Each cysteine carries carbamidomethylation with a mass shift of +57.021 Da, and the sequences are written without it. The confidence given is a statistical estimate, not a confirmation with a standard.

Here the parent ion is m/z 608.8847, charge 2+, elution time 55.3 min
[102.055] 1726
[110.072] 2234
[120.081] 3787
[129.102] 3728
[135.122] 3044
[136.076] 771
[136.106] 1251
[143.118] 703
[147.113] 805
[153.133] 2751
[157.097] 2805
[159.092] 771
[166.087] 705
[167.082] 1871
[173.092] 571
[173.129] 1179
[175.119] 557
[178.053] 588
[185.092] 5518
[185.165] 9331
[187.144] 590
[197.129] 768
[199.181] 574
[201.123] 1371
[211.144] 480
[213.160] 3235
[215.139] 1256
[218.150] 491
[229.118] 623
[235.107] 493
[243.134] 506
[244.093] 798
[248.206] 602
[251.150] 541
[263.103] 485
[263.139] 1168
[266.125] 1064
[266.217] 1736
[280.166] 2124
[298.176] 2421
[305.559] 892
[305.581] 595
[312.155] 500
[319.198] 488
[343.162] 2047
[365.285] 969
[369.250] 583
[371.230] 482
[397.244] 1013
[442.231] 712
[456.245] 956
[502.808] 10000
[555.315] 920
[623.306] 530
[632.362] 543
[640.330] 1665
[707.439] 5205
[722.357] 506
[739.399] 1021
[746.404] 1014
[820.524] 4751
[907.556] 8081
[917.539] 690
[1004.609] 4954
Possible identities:
1) VLPSIVNEVLK[Label:13C(6)] (very strong)
Molecular formula: C50[13C]6H99N13O16
Share of listed intensity explained: 73%
Cleavages seen: 7 of 10
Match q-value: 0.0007
Protein match: Prohibitin-2 (Phb2, O35129)
Protein positions: 132-142
Taxon: Mus musculus
Neutral mass: 1215.755 Da
Order not shown by the fragments: V1-L2, V6-E8
Marked peaks:
[102.055] 1726 imm(E)
[110.072] 2234 unassigned
[120.081] 3787 unassigned
[129.102] 3728 unassigned
[135.122] 3044 y1-18
[136.076] 771 unassigned
[136.106] 1251 y1-17
[143.118] 703 unassigned
[147.113] 805 unassigned
[153.133] 2751 y1
[157.097] 2805 PS-28 internal
[159.092] 771 unassigned
[166.087] 705 unassigned
[167.082] 1871 PS-18 internal
[173.092] 571 unassigned
[173.129] 1179 SI-28 internal
[175.119] 557 unassigned
[178.053] 588 unassigned
[185.092] 5518 PS internal
[185.165] 9331 a2
[187.144] 590 unassigned
[197.129] 768 unassigned
[199.181] 574 unassigned
[201.123] 1371 SI internal
[211.144] 480 LP internal
[213.160] 3235 b2
[215.139] 1256 unassigned
[218.150] 491 unassigned
[229.118] 623 EV internal
[235.107] 493 unassigned
[243.134] 506 unassigned
[244.093] 798 NE internal
[248.206] 602 y2-18
[251.150] 541 unassigned
[263.103] 485 unassigned
[263.139] 1168 unassigned
[266.125] 1064 unassigned
[266.217] 1736 y2
[280.166] 2124 LPS-18 internal
[298.176] 2421 LPS internal
[305.559] 892 unassigned
[305.581] 595 unassigned
[312.155] 500 unassigned
[319.198] 488 unassigned
[343.162] 2047 VNE internal
[365.285] 969 y3
[369.250] 583 a4
[371.230] 482 unassigned
[397.244] 1013 b4
[442.231] 712 VNEV internal
[456.245] 956 IVNE internal
[502.808] 10000 y9(2+)
[555.315] 920 unassigned
[623.306] 530 unassigned
[632.362] 543 unassigned
[640.330] 1665 PSIVNE internal
[707.439] 5205 y6
[722.357] 506 unassigned
[739.399] 1021 unassigned
[746.404] 1014 unassigned
[820.524] 4751 y7
[907.556] 8081 y8
[917.539] 690 unassigned
[1004.609] 4954 y9

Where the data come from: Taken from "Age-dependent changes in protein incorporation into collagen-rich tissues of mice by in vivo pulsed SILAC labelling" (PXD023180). The sample originates from Mus musculus. Experimental condition: treatment: pulsed SILAC heavy lysine diet. Enzyme used for proteolysis: trypsin. Tandem mass spectra were obtained by HCD.